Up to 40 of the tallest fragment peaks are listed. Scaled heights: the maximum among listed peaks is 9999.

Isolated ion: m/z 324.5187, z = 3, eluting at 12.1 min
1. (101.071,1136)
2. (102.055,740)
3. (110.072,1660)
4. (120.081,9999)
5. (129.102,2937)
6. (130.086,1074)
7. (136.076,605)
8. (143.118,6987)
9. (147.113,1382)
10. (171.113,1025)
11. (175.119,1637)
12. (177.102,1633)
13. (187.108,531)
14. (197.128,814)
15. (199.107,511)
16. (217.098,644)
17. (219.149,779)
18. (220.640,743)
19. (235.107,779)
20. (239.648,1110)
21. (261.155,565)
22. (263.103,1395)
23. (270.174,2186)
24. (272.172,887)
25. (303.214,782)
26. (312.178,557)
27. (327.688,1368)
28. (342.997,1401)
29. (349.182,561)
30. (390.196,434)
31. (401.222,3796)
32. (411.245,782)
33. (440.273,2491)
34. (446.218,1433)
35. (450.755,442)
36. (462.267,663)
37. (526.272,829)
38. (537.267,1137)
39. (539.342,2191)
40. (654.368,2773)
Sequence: AVFDVHRK
Estimated probability: 99%
Modified residues: none
Molecular formula: C44H70N14O11
Cleavages seen: 7 of 7
Protein: Succinyl-CoA:3-ketoacid coenzyme A transferase 2, mitochondrial (OXCT2, Q9BYC2)
Measured neutral mass: 970.534 Da
Fragment annotation: 147.113 is y1; 303.214 is y2; 440.273 is y3; 220.640 is y3(2+); 539.342 is y4; 270.174 is y4(2+); 654.368 is y5; 327.688 is y5(2+); 401.222 is y6(2+); 450.755 is y7(2+); 171.113 is b2; 129.102 is y1-18; 130.086 is y1-17; 143.118 is a2; 235.107 is internal FD-28; 263.103 is internal FD; 110.072 is H immonium; 120.081 is F immonium

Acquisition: Sample from Homo sapiens. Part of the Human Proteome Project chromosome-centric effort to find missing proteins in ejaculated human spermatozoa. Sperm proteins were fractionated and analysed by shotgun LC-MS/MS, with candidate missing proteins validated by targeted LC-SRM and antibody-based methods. Experimental condition: material: ejaculated spermatozoa. Digestion protease: trypsin. Which fragmentation method? HCD.